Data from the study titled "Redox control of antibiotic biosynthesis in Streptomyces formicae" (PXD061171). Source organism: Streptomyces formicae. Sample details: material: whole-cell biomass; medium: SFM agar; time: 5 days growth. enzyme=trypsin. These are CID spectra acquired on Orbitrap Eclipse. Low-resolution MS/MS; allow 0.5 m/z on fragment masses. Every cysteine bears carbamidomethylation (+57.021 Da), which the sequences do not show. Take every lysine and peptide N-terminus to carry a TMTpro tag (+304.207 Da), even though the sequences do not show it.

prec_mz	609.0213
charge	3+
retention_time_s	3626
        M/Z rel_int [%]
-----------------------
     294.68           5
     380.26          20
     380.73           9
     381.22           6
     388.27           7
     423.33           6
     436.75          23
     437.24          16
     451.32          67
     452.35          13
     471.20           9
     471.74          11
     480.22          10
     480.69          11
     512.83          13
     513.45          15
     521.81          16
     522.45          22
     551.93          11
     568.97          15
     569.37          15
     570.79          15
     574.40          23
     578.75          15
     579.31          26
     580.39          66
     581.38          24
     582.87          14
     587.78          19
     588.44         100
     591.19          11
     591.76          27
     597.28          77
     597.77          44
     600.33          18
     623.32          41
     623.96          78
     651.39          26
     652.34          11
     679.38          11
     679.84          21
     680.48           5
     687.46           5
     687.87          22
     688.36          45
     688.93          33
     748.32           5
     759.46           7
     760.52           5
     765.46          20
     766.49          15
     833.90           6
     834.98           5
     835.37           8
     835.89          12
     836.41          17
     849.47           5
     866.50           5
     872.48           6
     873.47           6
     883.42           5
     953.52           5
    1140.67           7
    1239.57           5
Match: HFVALSTNAEK (prob. 99%)
Molecular formula: C70[13C]14H135N17[15N]4O23
Monoisotopic mass: 1824.0391 Da
Precursor mass error: +1.6 ppm
Intensity explained: 36%
Backbone bonds with an ion: 8 of 10
Organism: Streptomyces formicae
Precursor neutral mass: 1824.042 Da
Order taken from the database: H1-V3
Fragment assignments:
| m/z | ion |
|---|---|
| 451.32 | y1 |
| 580.39 | y2 |
| 651.39 | y3 |
| 765.46 | y4 |
| 866.50 | y5 |
| 953.52 | y6 |
| 569.37 | y8(2+) |
| 759.46 | b4 |
| 380.26 | b4(2+) |
| 872.48 | b5 |
| 436.75 | b5(2+) |
| 480.69 | b6(2+) |
| 587.78 | b8(2+) |
| 623.32 | b9(2+) |
| 687.87 | b10(2+) |
| 748.32 | y4-NH3 |
| 849.47 | y5-NH3 |
| 521.81 | b7-H2O(2+) |
| 579.31 | b8-NH3(2+) or b8-H2O(2+) |
| 452.35 | y1 M+1 |
| 581.38 | y2 M+1 |
| 652.34 | y3 M+1 |